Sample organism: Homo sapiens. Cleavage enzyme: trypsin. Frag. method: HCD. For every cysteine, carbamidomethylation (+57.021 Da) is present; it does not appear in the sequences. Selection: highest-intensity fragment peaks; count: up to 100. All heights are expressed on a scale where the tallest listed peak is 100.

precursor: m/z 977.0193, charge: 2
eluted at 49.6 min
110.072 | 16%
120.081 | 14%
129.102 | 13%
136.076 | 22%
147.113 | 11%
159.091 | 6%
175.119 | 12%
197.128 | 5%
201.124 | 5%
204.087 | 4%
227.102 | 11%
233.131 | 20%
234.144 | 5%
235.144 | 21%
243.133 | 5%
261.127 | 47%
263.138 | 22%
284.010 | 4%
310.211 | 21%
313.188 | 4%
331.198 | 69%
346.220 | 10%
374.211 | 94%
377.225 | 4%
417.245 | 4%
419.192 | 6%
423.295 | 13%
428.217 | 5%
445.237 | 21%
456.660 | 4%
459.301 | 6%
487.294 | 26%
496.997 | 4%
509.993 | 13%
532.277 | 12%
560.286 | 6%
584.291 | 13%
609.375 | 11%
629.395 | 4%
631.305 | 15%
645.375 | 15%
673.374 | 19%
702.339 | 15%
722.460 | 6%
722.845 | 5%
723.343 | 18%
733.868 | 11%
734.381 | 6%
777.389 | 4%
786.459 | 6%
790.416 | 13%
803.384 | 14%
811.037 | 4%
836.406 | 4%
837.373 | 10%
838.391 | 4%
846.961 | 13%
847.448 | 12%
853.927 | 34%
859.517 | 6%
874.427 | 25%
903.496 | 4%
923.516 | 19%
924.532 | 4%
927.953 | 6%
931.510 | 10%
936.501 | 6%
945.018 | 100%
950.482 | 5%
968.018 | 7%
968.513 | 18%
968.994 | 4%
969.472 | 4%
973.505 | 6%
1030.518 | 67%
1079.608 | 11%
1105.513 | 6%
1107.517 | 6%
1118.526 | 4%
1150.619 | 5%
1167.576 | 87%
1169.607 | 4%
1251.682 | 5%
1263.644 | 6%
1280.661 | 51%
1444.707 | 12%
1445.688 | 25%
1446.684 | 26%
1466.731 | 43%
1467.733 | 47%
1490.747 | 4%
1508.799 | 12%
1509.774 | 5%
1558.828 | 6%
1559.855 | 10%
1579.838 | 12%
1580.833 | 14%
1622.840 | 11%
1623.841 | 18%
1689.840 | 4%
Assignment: M[Oxidation]LLIWLHGVATAGENPSK, near certain
Elemental formula: C88H141N23O25S
Theoretical neutral mass: 1952.0190 Da
Precursor error: +2.6 ppm
Share of listed intensity explained: 72%
Protein match: Ankyrin repeat and death domain-containing protein 1A (ANKDD1A, Q495B1)
Residues: 462-479
Order not fixed by the main ion series: G13-E14
Ions assigned:
y1 +K 147.113
y2 +S 234.144
y3 +P 331.198
y4 +N 445.237
y6 +GE 631.305
y7 +A 702.339
y8 +T 803.384
y9 +A 874.427
y10 +V 973.505
y11 +G 1030.518
y12 +H 1167.576
y12(2+) 584.291
y13 +L 1280.661
y14 +W 1466.731
y14(2+) 733.868
y15 +I 1579.838
y15(2+) 790.416
y16(2+) +L 846.961
y17(2+) +L 903.496
b2 +M[Oxidation]L 261.127
b3 +L 374.211
b4 +I 487.294
b5 +W 673.374
b6 +L 786.459
b7 +H 923.516
b9 +GV 1079.608
b11 +AT 1251.682
b14 +AGE 1508.799
b15 +N 1622.840
y1-H2O 129.102
y3-H2O 313.188
y4-NH3 428.217
y13-NH3 1263.644
b2-CH4SO 197.128
b3-CH4SO 310.211
b4-CH4SO 423.295
b5-CH4SO 609.375
b6-CH4SO 722.460
b7-CH4SO 859.517
b15-CH4SO 1558.828
a2 233.131
a3 346.220
a4 459.301
a5 645.375
precursor-CH4SO(2+) 945.018
precursor-H2O(2+) 968.018
precursor-NH3(2+) 968.513
H immonium 110.072
W immonium 159.091
y14 isotope 1467.733
y15 isotope 1580.833
b15 isotope 1623.841